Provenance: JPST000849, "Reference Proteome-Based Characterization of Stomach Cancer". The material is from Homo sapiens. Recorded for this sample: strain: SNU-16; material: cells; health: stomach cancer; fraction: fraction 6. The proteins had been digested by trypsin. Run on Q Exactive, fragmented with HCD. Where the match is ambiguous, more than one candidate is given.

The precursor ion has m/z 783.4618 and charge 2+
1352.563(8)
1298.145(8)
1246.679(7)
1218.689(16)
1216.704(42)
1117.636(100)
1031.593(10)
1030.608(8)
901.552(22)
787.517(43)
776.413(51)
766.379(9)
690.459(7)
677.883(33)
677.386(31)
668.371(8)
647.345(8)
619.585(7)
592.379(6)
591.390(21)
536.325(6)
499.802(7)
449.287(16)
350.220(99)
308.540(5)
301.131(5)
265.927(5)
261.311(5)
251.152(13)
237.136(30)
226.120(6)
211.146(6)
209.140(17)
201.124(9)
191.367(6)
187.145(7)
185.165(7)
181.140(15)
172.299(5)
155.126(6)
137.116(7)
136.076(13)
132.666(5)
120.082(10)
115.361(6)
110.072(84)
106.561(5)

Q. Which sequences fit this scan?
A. VLHVSENPVPLTVR(+6.02)
Certainty: secure

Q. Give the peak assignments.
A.
imm H	110.072
y1	181.140
a2	185.165
TV internal	201.124
HV-CO internal	209.140
PL internal	211.146
HV internal	237.136
LH internal	251.152
b3	350.220
b4	449.287
b5	536.325
y5	591.390
b6-H2O	647.345
y12-H2O++	668.371
y12++	677.386
y12++ isotope	677.883
y6	690.459
y7	787.517
y8	901.552
y9	1030.608
y10	1117.636
y11	1216.704